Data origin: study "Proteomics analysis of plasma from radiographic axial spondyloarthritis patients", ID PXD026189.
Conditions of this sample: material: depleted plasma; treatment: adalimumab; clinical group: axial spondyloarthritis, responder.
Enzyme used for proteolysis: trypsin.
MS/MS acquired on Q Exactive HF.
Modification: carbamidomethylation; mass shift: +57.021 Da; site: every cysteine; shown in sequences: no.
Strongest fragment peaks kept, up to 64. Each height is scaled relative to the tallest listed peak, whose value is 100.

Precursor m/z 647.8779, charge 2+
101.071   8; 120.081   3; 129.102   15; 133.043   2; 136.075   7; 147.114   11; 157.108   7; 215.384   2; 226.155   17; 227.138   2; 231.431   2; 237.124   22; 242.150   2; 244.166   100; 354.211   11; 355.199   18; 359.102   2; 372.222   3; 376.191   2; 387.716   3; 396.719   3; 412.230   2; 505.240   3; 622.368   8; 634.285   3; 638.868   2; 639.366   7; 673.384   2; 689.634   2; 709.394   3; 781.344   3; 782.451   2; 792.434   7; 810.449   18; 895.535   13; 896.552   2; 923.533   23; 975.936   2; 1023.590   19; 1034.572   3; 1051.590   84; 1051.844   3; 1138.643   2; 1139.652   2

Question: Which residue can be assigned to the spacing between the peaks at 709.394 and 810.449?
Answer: The gap equals 101.055 and corresponds to threonine (T), which has a residue mass of 101.048.

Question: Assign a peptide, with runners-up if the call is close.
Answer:
1. RPASPISTIQPK, secure, 99%

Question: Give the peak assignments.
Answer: 147.114 (y1 +K); 244.166 (y2 +P); 372.222 (y3 +Q); 673.384 (y6 +STI); 1138.643 (y11); 412.230 (b4); 622.368 (b6 +PI); 709.394 (b7 +S); 355.199 (b7++); 810.449 (b8 +T); 923.533 (b9 +I); 1051.590 (b10 +Q); 129.102 (y1-H2O); 226.155 (y2-H2O); 227.138 (y2-NH3); 354.211 (y3-H2O); 1023.590 (y10-H2O); 792.434 (b8-H2O); 396.719 (b8-H2O++); 1034.572 (b10-NH3); 782.451 (a8); 895.535 (a9); 638.868 (precursor-H2O++); 639.366 (precursor-NH3++); 242.150 (internal IQ); 101.071 (immonium Q); 1139.652 (y11 13C)

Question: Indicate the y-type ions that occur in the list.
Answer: y1, y2, y3, y6 and y11.